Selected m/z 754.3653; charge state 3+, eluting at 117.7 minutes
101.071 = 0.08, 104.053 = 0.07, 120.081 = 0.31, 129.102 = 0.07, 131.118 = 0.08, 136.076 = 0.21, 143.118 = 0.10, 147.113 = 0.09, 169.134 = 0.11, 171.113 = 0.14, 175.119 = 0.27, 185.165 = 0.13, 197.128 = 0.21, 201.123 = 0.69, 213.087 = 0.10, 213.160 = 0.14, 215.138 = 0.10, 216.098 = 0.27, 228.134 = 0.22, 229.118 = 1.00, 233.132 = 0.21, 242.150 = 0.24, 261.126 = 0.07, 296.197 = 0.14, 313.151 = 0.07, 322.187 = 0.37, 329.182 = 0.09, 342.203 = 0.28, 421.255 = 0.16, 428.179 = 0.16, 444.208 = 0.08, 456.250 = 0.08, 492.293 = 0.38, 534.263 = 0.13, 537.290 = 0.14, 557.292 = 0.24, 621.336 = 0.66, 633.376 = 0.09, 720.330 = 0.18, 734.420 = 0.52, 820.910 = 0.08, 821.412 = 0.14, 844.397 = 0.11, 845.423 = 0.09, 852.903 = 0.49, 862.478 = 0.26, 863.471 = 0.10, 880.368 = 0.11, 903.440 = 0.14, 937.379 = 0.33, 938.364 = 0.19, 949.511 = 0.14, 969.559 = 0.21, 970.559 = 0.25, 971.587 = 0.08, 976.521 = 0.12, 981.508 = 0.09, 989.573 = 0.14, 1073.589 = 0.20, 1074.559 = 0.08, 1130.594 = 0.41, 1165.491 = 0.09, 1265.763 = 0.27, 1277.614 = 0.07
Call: DLINTPTNDM[Oxidation]GPNQLEAVFR
ID confidence: secure
Modified residues: oxidation on M10; Chemical formula: C96H153N27O34S; Calculated mass: 2260.0794 Da; Mass error: -2.4 ppm; Matched intensity: 63%; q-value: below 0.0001; Precursor neutral mass: 2260.074 Da
Interpreted peaks:
m/z 229.118: b2
m/z 201.123: a2
m/z 621.336: y5
m/z 734.420: y6
m/z 852.903: y15++
m/z 1130.594: y10
m/z 492.293: y4
m/z 322.187: y2
m/z 120.081: imm F
m/z 342.203: b3
m/z 216.098: internal NT
m/z 175.119: y1
m/z 862.478: y7
m/z 242.150: internal QL
m/z 557.292: b5
m/z 228.134: internal IN
m/z 421.255: y3
m/z 428.179: internal PTND
m/z 821.412: y15-CH4SO++ iso1
m/z 537.290: y9++
m/z 171.113: internal AV
m/z 976.521: y8
m/z 844.397: y15-NH3++
m/z 143.118: internal AV-CO
m/z 329.182: internal INT
m/z 820.910: y15-CH4SO++
m/z 456.250: b4
m/z 101.071: imm Q
m/z 313.151: internal NTP
m/z 104.053: imm M

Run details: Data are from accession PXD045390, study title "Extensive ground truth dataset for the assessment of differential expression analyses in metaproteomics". Digestion: trypsin. Recorded with HCD fragmentation (instrument: Orbitrap Exploris 480).